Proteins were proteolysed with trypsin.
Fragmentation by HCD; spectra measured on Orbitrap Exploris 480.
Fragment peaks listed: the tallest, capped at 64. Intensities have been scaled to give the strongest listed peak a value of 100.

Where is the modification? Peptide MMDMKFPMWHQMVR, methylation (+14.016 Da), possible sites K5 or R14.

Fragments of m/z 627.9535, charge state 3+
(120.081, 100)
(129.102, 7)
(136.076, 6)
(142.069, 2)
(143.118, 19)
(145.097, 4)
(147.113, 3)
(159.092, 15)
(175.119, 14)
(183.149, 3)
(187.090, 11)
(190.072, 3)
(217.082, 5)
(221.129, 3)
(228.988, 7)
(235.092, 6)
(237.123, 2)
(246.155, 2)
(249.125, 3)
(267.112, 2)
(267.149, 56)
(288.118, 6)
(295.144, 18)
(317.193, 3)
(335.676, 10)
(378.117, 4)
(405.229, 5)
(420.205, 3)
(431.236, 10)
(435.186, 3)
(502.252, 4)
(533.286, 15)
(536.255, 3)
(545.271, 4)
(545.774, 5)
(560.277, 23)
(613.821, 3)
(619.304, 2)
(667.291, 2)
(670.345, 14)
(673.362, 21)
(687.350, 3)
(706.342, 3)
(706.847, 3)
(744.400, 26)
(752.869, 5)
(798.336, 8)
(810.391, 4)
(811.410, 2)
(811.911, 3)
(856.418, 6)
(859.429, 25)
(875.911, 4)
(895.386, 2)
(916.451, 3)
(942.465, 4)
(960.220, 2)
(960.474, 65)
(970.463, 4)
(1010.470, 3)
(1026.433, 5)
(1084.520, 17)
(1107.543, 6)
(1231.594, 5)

Ion(s) y4++ at 267.149, y4 at 533.286 and y8 at 1084.520: match for K5, no match for R14. So it is K5: MMDMK(me)FPMWHQMVR.

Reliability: 0.90
What each peak is:
120.081: Imm-F
159.092: Imm-W
175.119: y1
235.092: a2
267.149: y4++
335.676: y5++
378.117: b3
405.229: y3
420.205: y6-NH3++
502.252: y11+++
533.286: y4
536.255: int DMK(me)F
670.345: y5
687.350: y10++
752.869: y11++
798.336: b6
810.391: y12++
856.418: y6
875.911: y13++
895.386: b7
1026.433: b8
1084.520: y8
1231.594: y9